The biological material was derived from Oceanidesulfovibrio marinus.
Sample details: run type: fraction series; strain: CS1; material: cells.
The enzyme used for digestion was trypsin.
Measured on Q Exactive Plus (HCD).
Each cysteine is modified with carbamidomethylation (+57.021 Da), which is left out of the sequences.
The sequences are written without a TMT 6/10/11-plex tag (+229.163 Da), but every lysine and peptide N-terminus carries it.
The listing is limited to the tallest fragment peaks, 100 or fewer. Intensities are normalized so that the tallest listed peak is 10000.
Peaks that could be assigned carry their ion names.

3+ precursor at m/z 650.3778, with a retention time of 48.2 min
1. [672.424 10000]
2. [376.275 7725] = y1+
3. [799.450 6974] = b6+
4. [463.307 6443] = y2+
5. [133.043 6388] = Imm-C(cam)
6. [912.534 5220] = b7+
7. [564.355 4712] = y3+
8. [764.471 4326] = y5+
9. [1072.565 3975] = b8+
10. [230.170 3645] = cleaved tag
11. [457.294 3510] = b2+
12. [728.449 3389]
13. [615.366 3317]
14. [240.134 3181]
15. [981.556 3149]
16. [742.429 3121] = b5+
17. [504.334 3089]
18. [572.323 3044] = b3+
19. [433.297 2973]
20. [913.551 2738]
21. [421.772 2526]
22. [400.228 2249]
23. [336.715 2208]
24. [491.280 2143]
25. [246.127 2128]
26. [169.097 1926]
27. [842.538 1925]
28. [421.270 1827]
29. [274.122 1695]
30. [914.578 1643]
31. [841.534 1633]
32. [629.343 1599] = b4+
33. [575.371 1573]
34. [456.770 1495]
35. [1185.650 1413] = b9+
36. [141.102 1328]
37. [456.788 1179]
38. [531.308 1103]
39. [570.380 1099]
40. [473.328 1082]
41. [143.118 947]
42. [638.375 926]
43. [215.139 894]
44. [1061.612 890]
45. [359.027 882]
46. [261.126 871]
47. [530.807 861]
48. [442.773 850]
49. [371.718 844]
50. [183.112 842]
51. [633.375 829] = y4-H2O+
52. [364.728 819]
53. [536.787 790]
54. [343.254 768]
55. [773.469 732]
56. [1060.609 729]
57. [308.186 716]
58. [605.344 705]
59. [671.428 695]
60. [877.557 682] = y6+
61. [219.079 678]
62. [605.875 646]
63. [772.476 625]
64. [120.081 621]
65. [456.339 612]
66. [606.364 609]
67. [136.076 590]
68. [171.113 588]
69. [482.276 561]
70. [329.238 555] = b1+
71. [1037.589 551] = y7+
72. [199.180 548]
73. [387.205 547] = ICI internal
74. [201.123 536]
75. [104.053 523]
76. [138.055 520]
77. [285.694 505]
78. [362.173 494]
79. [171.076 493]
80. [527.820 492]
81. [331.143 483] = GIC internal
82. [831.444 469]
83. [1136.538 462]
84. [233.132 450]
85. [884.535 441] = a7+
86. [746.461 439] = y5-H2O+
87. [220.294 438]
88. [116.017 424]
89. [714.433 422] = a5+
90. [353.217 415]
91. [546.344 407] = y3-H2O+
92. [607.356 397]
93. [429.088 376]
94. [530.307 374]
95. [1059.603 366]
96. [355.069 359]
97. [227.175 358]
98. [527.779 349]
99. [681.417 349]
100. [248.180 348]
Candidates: {"VQN(+0.98)GLGICILSTSK": "99%"}
Monoisotopic mass: 1948.1069 Da | Species: Oceanidesulfovibrio marinus | Residues whose order the peaks leave open: L10-S11